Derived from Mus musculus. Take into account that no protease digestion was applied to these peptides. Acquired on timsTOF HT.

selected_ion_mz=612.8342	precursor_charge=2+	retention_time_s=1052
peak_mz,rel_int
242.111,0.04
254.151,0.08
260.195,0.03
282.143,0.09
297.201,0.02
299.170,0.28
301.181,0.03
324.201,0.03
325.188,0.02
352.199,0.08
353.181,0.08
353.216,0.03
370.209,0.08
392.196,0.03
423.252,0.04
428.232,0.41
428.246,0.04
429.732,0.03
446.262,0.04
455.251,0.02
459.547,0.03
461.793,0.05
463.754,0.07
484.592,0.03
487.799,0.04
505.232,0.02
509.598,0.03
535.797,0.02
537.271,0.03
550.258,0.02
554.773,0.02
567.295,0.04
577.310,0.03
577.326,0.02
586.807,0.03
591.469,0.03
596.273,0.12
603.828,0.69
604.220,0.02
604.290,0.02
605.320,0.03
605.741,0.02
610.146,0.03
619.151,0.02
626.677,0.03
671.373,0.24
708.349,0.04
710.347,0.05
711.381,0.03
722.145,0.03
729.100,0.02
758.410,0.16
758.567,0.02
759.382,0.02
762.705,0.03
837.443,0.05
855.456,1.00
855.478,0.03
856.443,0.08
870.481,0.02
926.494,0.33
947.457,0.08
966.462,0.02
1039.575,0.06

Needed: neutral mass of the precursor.
Evaluating 2 × (m/z − 1.00728) gives 1223.654 Da.

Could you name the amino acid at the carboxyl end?
Lysine, K.

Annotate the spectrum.
260.195 y2 | 446.262 y4 | 671.373 y7 | 758.410 y8 | 855.456 y9 | 428.232 y9²⁺ | 926.494 y10 | 463.754 y10²⁺ | 1039.575 y11 | 299.170 b3 | 370.209 b4 | 428.246 y4-H2O | 837.443 y9-H2O | 282.143 b3-NH3 | 352.199 b4-H2O | 353.181 b4-NH3 | 537.271 b6-NH3 | 947.457 b11-H2O | 603.828 p-H2O²⁺

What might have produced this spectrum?
QGIAPSGPAGELK 99%